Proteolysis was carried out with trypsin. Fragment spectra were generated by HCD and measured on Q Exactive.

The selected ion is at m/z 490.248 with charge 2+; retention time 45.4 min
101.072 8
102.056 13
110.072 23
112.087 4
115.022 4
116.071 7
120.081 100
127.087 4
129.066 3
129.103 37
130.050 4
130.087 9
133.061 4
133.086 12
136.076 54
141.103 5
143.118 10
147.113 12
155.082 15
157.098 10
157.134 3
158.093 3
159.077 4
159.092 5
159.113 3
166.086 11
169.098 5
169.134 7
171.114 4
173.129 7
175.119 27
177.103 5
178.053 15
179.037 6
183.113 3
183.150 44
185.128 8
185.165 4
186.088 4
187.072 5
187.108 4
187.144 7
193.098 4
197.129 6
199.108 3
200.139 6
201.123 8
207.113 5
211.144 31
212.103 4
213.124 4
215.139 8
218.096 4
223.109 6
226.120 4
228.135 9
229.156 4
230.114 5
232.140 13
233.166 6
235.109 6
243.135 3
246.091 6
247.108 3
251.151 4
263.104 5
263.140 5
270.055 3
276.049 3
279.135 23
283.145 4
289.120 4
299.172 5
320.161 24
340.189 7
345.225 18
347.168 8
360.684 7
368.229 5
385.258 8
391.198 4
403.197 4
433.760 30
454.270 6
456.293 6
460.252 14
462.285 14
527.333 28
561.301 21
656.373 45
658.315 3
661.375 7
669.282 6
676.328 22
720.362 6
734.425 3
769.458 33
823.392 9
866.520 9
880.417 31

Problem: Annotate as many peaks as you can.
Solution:
imm R-NH3 112.087
imm F 120.081
a2 129.103
b2 157.098
y1-NH3 158.093
y1 175.119
y2 232.140
y3 345.225
y7-H2O 2+ 403.197
y4 460.252
y5 561.301
y6-H2O 658.315
y6 676.328
y7 823.392
y8 880.417

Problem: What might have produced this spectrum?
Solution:
  VGFDTDIGR (confidence 99%)

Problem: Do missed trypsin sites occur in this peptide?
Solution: No.

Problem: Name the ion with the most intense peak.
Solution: m/z 120.081 is imm F: the immonium ion of phenylalanine.

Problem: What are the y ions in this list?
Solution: y1, y2, y3, y4, y5, y6, y7 and y8.